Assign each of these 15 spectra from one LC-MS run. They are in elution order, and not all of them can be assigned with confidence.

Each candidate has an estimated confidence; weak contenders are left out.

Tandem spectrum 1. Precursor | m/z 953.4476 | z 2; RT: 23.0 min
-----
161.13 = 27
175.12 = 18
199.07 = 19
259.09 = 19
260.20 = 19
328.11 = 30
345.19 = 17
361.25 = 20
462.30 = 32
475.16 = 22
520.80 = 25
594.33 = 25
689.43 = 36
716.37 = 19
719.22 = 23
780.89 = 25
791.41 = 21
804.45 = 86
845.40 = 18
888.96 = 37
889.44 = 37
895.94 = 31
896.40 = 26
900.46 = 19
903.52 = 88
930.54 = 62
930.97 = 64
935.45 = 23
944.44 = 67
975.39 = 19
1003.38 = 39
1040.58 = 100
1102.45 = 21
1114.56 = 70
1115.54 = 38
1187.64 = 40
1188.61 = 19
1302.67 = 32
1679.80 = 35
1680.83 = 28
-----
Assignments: -
Ranking: not identified

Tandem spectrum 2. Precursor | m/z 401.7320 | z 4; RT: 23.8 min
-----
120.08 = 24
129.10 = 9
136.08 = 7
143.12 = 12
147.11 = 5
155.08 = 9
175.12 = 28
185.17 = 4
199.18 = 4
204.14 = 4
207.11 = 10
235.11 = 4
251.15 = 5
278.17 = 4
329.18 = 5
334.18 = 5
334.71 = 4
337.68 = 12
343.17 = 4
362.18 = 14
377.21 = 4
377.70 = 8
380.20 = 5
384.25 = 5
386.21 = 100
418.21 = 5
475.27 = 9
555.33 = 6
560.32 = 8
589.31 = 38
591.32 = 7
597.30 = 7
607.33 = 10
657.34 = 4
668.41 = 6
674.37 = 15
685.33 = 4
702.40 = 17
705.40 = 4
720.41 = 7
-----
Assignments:
| m/z | ion |
|---|---|
| 175.12 | y1+ +R |
| 418.21 | y3+ +QD |
| 560.32 | y4+ +K(me) |
| 674.37 | y5+ +N |
| 337.68 | y5++ |
| 386.21 | y6++ +P |
| 380.20 | b3+ +ELH |
| 607.33 | b5+ +IN |
| 720.41 | b6+ +L |
| 657.34 | y5-NH3+ |
| 377.21 | y6-H2O++ |
| 377.70 | y6-NH3++ |
| 362.18 | b3-H2O+ |
| 475.27 | b4-H2O+ |
| 589.31 | b5-H2O+ |
| 702.40 | b6-H2O+ |
| 251.15 | internal-LH |
| 597.30 | internal-PNK(me)QD |
Ranking: {"ELHINLIPNK(me)QDR": "high, 85%"}
Elemental formula: C70H118N22O21 | Mass error: +9.2 ppm | Backbone bonds with an ion: 8 of 12 | Organism: Homo sapiens

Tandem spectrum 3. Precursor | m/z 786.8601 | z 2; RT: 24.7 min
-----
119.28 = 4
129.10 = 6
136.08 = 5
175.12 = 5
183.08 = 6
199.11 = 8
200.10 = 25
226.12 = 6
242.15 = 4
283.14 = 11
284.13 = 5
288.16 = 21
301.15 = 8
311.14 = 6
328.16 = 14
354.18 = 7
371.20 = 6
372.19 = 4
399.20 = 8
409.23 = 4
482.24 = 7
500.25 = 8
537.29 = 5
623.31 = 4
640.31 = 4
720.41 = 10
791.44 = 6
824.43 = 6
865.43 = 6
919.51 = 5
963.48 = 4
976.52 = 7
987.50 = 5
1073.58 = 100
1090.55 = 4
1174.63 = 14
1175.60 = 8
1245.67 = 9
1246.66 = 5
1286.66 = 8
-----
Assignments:
| m/z | ion |
|---|---|
| 175.12 | y1+ +R |
| 640.31 | y5+ |
| 824.43 | y7+ +AI |
| 987.50 | y8+ +Y |
| 136.08 | imm Y |
Ranking: {"(fo)-NEQDAYAINSYTR": "very low, 35%"}

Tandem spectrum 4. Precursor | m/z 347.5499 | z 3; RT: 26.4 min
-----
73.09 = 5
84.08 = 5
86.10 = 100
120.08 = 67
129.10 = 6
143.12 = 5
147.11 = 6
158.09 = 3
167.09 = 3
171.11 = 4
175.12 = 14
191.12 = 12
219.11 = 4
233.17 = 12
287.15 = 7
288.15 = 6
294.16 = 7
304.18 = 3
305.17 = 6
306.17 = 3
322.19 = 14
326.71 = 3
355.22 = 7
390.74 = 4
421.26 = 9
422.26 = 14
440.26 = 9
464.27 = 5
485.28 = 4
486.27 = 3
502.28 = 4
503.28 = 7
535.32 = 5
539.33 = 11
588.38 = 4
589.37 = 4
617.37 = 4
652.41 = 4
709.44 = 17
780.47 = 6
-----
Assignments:
| m/z | ion |
|---|---|
| 147.11 | y1+ +K |
| 440.26 | y3+ +H(cam)V |
| 539.33 | y4+ +V |
| 652.41 | y5+ +L |
| 326.71 | y5++ |
| 709.44 | y6+ +G |
| 355.22 | y6++ |
| 780.47 | y7+ +A |
| 390.74 | y7++ |
| 464.27 | y8++ +F |
| 129.10 | y1-H2O+ |
| 233.17 | a2+ |
| 143.12 | internal-GL-CO |
| 171.11 | internal-GL |
| 294.16 | internal-VH(cam) |
| 84.08 | imm K-NH3 |
| 86.10 | imm L/I |
| 120.08 | imm F |
Ranking: {"LFAGLVH(cam)VK": "moderate, 75%"}

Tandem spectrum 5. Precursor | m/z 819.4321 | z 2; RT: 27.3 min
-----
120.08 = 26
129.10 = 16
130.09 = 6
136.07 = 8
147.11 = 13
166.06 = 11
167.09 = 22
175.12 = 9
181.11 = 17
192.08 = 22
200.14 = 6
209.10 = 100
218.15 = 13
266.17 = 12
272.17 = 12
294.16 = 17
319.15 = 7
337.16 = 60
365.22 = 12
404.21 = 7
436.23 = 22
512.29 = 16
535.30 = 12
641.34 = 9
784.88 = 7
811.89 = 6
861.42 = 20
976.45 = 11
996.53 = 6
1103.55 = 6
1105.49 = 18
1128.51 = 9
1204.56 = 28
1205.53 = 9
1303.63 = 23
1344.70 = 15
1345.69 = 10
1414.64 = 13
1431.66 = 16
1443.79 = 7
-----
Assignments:
| m/z | ion |
|---|---|
| 175.12 | y1+ +R |
| 1103.55 | y9+ |
| 1344.70 | y11+ +QL |
| 294.16 | b2+ +H(cam)V |
| 535.30 | b4+ +QL |
| 404.21 | b3-H2O+ |
| 167.09 | a1+ |
| 120.08 | imm F |
Ranking: {"H(cam)VQLSHEFESLVR": "very low, 30%", "(cam)-HVQLSHEFESLVR": "very low, 5%"}

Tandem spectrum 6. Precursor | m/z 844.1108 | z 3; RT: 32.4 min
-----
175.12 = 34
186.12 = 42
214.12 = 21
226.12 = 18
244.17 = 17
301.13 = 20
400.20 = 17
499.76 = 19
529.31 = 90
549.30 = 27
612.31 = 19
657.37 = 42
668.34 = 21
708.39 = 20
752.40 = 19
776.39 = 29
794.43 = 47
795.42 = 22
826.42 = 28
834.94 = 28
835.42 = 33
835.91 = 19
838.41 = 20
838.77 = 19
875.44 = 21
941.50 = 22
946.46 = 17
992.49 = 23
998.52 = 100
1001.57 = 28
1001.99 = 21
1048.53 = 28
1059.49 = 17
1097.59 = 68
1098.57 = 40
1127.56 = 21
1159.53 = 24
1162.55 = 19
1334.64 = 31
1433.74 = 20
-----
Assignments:
| m/z | ion |
|---|---|
| 175.12 | y1+ +R |
| 529.31 | y5+ |
| 657.37 | y6+ +Q |
| 794.43 | y7+ +H |
| 941.50 | y8+ +F |
| 998.52 | y9+ +G |
| 499.76 | y9++ |
| 1097.59 | y10+ +V |
| 549.30 | y10++ |
| 1048.53 | b8+ |
| 1334.64 | b11+ +TGQ |
| 1433.74 | b12+ +V |
| 795.42 | b14++ +VG |
| 992.49 | b17-H2O++ |
| 226.12 | internal-QP |
Ranking: {"LYEK(me)LEEETGQVVGFHQPGSIR": "very low, 15%", "LYEKLE(me)EETGQVVGFHQPGSIR": "very low, 5%", "LYEKLEE(me)ETGQVVGFHQPGSIR": "very low, 5%", "LYEKLEEE(me)TGQVVGFHQPGSIR": "very low, 5%"}

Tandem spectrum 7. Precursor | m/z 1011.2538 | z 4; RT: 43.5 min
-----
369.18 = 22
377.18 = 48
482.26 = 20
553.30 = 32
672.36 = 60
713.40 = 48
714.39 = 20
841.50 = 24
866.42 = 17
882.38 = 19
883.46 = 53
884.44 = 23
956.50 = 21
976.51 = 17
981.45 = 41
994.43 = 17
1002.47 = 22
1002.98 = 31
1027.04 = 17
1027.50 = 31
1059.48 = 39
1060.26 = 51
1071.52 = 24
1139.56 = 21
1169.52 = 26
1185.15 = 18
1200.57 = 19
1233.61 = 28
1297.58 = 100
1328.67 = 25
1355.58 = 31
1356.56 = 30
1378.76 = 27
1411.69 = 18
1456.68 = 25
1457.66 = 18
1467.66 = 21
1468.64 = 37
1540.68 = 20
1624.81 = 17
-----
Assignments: -
Ranking: unknown

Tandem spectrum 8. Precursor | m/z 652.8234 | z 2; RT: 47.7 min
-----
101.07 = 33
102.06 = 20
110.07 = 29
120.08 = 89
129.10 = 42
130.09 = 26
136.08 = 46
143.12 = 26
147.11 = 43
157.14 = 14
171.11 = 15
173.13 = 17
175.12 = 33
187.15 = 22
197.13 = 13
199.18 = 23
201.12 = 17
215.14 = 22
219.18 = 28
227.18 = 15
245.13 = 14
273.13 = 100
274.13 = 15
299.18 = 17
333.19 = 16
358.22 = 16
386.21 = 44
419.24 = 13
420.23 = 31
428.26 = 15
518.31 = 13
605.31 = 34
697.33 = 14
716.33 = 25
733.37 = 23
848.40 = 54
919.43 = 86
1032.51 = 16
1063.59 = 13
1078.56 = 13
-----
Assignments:
| m/z | ion |
|---|---|
| 147.11 | y1+ +K |
| 333.19 | y2+ +W |
| 420.23 | y3+ +S |
| 605.31 | y5+ +GQ |
| 733.37 | y6+ +Q |
| 848.40 | y7+ +D |
| 919.43 | y8+ +A |
| 1032.51 | y9+ +L |
| 273.13 | b2+ +(fo)-ML |
| 386.21 | b3+ +L |
| 129.10 | y1-H2O+ |
| 130.09 | y1-NH3+ |
| 716.33 | y6-NH3+ |
| 245.13 | a2+ |
| 358.22 | a3+ |
| 199.18 | internal-LL-CO |
| 227.18 | internal-LL |
| 101.07 | imm Q |
Ranking: {"(fo)-MLLADQGQSWK": "high, 85%"}
Elemental formula: C57H89N15O18S | Mass error: +7.0 ppm | Backbone bonds with an ion: 8 of 10 | Organism: Homo sapiens

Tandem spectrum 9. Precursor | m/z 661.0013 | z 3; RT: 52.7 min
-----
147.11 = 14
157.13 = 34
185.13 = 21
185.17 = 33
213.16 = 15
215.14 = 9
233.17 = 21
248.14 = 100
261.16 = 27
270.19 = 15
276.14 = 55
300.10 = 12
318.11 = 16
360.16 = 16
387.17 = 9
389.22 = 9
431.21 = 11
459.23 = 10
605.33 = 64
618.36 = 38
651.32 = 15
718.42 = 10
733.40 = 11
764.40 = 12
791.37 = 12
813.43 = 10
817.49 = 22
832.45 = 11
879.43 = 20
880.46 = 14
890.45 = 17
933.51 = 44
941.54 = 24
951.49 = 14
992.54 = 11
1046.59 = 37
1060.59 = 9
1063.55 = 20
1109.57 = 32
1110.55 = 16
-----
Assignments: -
Ranking: none found

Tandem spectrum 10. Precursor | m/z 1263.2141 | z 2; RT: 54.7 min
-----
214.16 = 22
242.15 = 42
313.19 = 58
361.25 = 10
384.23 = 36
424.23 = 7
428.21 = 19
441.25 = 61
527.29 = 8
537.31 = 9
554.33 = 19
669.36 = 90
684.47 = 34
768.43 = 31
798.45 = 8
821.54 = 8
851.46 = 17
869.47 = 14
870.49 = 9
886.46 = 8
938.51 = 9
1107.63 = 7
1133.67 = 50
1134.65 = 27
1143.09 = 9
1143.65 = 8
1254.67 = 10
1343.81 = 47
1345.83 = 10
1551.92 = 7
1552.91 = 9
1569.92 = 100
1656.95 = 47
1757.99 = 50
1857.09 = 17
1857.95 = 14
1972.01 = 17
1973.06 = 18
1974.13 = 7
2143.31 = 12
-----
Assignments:
| m/z | ion |
|---|---|
| 361.25 | y3+ +TLK |
| 684.47 | y6+ +PLL |
| 821.54 | y7+ +H |
| 1133.67 | y10+ +PTN |
| 1343.81 | y12+ +PL |
| 1569.92 | y14+ +PE |
| 1656.95 | y15+ +S |
| 1757.99 | y16+ +T |
| 1857.09 | y17+ +V |
| 242.15 | b2+ +(cam)-IA |
| 313.19 | b3+ +A |
| 384.23 | b4+ +A |
| 441.25 | b5+ +G |
| 554.33 | b6+ +L |
| 669.36 | b7+ +D |
| 768.43 | b8+ +V |
| 869.47 | b9+ +T |
| 1551.92 | y14-H2O+ |
| 1552.91 | y14-NH3+ |
| 870.49 | y16-H2O++ |
| 851.46 | b9-H2O+ |
| 938.51 | b10-H2O+ |
| 214.16 | a2+ |
| 1254.67 | precursor-NH3++ |
Ranking: {"(cam)-IAAAGLDVTSPEPLPTNHPLLTLK": "moderate, 75%"}

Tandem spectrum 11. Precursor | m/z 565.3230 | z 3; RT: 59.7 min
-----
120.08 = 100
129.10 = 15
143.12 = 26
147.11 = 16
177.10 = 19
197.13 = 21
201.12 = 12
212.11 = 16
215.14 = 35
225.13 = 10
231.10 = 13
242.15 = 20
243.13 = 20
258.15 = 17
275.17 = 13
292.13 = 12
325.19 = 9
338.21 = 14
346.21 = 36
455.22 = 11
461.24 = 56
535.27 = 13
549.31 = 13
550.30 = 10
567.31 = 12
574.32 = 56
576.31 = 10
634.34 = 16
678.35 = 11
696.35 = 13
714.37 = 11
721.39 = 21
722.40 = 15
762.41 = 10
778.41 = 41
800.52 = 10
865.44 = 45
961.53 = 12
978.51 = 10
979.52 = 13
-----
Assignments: -
Ranking: none found

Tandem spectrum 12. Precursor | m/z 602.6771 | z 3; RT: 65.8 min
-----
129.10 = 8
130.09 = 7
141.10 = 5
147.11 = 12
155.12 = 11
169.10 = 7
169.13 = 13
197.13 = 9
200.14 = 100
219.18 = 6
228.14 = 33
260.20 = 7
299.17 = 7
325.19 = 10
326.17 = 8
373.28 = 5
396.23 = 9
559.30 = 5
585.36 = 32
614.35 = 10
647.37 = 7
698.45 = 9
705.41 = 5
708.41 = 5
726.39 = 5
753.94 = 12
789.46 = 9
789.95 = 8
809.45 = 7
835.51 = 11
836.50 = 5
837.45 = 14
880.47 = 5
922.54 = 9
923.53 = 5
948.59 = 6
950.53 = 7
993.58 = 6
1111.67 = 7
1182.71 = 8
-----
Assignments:
| m/z | ion |
|---|---|
| 147.11 | y1+ +K |
| 614.35 | y5+ |
| 708.41 | b6+ |
| 837.45 | b7+ +E |
| 950.53 | b8+ +L |
| 129.10 | y1-H2O+ |
| 130.09 | y1-NH3+ |
| 922.54 | a8+ |
Ranking: {"(fo)-EIRPALELLEPIEQK": "very low, 30%"}

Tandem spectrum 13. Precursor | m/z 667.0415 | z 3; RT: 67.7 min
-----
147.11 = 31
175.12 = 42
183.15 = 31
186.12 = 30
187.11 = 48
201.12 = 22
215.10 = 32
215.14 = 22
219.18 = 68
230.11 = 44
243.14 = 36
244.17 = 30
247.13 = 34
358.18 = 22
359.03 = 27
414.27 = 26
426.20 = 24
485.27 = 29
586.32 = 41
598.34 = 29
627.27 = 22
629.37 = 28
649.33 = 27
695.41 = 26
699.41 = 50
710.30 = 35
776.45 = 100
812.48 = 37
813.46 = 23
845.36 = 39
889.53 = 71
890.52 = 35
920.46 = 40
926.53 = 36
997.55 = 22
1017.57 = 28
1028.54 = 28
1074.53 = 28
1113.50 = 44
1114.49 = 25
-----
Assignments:
| m/z | ion |
|---|---|
| 147.11 | y1+ +K |
| 244.17 | y2+ +P |
| 414.27 | y4+ +IG |
| 586.32 | y6+ +GD |
| 699.41 | y7+ +I |
| 812.48 | y8+ +I |
| 710.30 | b6+ |
| 920.46 | b8+ +PL |
| 1074.53 | b10+ +PG |
| 813.46 | y16-NH3++ |
| 201.12 | a2+ |
Ranking: {"(fo)-SLQDHTPLPGIIIGDIGPK": "low, 60%", "SLQDHT(fo)PLPGIIIGDIGPK": "very low, 30%"}
Organism: Homo sapiens

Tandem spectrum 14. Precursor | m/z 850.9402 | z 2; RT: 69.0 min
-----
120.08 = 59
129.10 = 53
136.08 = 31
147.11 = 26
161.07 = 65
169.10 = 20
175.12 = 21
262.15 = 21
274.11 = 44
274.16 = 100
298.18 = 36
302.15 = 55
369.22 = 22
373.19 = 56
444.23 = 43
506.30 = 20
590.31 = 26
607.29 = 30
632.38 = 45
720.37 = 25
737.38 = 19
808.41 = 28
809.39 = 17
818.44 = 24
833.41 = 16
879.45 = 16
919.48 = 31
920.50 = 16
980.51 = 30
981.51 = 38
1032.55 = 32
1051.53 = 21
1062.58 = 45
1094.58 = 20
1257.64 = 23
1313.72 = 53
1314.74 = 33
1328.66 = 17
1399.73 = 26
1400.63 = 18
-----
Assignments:
| m/z | ion |
|---|---|
| 262.15 | y2+ +KD |
| 590.31 | y5+ +SQL |
| 818.44 | y7+ +EV |
| 981.51 | y8+ +Y |
| 1094.58 | y9+ +L |
| 1257.64 | y10+ +Y |
| 1328.66 | y11+ +A |
| 1399.73 | y12+ +A |
| 302.15 | b2+ +(cam)-ML |
| 373.19 | b3+ +A |
| 444.23 | b4+ +A |
| 607.29 | b5+ +Y |
| 720.37 | b6+ +L |
| 161.07 | a1+ |
| 274.16 | a2+ |
| 136.08 | imm Y |
Ranking: {"(cam)-MLAAYLYEVSQLKD": "moderate, 70%"}

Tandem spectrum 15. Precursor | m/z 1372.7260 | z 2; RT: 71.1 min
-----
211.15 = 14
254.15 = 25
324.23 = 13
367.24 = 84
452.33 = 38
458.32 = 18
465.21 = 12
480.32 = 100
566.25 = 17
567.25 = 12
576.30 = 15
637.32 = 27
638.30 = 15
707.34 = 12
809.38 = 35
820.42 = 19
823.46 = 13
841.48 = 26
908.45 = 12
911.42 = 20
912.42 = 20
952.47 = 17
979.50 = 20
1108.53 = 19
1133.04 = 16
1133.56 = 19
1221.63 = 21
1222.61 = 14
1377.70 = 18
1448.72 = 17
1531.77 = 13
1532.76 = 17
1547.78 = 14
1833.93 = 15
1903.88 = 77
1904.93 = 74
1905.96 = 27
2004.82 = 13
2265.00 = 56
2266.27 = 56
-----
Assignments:
| m/z | ion |
|---|---|
| 637.32 | y6+ |
| 809.38 | y8+ +GD |
| 908.45 | y9+ +V |
| 979.50 | y10+ +A |
| 1108.53 | y11+ +E |
| 1221.63 | y12+ +I |
| 1377.70 | y14+ +GV |
| 1448.72 | y15+ +A |
| 1547.78 | y16+ +V |
| 952.47 | y20++ |
| 1133.04 | y23++ +PYT |
| 254.15 | b2+ +K(fo)P |
| 367.24 | b3+ +L |
| 480.32 | b4+ +L |
| 841.48 | b7+ +PYT |
| 823.46 | b7-H2O+ |
| 211.15 | internal-PL |
| 324.23 | internal-PLL |
Ranking: {"K(fo)PLLPYTPGSDVAGVIEAVGDNASAFK": "high, 90%"}
Elemental formula: C124H194N30O40 | Mass error: +11.1 ppm | Backbone bonds with an ion: 13 of 26 | Organism: Homo sapiens

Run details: The biological material was derived from Homo sapiens. FFPE sections deparaffinized (xylene, ethanol series), lysed/reduced/alkylated at 99°C, trypsin digested, C18 desalted; EASY-nLC 1200 C18 75 min gradient on Q Exactive HF-X, DDA, HCD. Conditions of this sample: material: kidney biopsy, formalin-fixed paraffin-embedded; clinical group: focal segmental glomerulosclerosis (children). Enzyme used for proteolysis: trypsin. Frag. method: HCD.